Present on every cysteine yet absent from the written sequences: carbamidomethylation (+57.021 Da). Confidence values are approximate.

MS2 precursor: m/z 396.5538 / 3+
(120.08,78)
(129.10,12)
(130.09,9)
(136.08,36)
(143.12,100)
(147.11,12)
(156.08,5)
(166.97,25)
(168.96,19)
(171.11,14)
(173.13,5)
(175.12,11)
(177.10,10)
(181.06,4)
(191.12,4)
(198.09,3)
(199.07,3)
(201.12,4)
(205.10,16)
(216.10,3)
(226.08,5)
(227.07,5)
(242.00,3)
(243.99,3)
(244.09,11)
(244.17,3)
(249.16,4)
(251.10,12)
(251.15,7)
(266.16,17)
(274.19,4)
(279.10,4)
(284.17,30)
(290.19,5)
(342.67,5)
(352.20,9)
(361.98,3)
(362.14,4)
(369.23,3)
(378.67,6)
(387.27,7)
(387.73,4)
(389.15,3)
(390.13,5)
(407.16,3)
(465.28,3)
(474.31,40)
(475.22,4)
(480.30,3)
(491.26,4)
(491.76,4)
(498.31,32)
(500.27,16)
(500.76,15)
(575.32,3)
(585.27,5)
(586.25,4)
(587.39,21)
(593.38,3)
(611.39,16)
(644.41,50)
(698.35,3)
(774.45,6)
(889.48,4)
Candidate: GLQDYLTIHK
Confidence: firm, 99%
PTMs: none | Formula: C54H86N14O16 | Explained intensity: 44% | Bond coverage: 7 of 9 | Protein: Thyrotropin-releasing hormone-degrading ectoenzyme (TRHDE, Q9UKU6) | Observed mass: 1186.640 Da | Order taken from the database: G1-L2, T7-I8
Fragment assignments:
(120.08,78) = ?
(129.10,12) = y1-H2O
(130.09,9) = y1-NH3
(136.08,36) = imm. Y
(143.12,100) = a2
(147.11,12) = y1
(156.08,5) = ?
(166.97,25) = ?
(168.96,19) = ?
(171.11,14) = b2
(173.13,5) = ?
(175.12,11) = ?
(177.10,10) = ?
(181.06,4) = ?
(191.12,4) = ?
(198.09,3) = ?
(199.07,3) = ?
(201.12,4) = ?
(205.10,16) = ?
(216.10,3) = ?
(226.08,5) = ?
(227.07,5) = ?
(242.00,3) = ?
(243.99,3) = ?
(244.09,11) = ?
(244.17,3) = ?
(249.16,4) = ?
(251.10,12) = ?
(251.15,7) = ?
(266.16,17) = y2-H2O
(274.19,4) = ?
(279.10,4) = ?
(284.17,30) = y2
(290.19,5) = ?
(342.67,5) = ?
(352.20,9) = internal-TIH
(361.98,3) = ?
(362.14,4) = ?
(369.23,3) = ?
(378.67,6) = ?
(387.27,7) = ?
(387.73,4) = y6 2+
(389.15,3) = ?
(390.13,5) = ?
(407.16,3) = internal-QDY
(465.28,3) = internal-LTIH
(474.31,40) = ?
(475.22,4) = ?
(480.30,3) = y4-H2O
(491.26,4) = ?
(491.76,4) = ?
(498.31,32) = y4
(500.27,16) = y8-H2O 2+
(500.76,15) = y8-NH3 2+
(575.32,3) = ?
(585.27,5) = ?
(586.25,4) = ?
(587.39,21) = ?
(593.38,3) = y5-H2O
(611.39,16) = y5
(644.41,50) = ?
(698.35,3) = ?
(774.45,6) = y6
(889.48,4) = y7

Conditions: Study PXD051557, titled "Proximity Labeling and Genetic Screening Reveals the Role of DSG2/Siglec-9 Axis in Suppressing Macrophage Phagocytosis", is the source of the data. Sampled organism(s): Homo sapiens. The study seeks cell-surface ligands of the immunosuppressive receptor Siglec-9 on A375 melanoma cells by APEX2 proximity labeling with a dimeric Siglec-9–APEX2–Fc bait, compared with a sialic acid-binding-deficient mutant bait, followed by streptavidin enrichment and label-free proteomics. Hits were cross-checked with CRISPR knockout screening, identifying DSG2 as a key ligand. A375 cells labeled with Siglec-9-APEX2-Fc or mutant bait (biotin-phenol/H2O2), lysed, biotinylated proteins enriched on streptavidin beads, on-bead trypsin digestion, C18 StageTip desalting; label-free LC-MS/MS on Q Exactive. Experimental condition: strain: A375 melanoma cell line; material: cells; extract: streptavidin enrichment of biotinylated proteins. The protein sample was treated with trypsin for digestion. For these measurements the instrument was Q Exactive and fragmentation was done by HCD.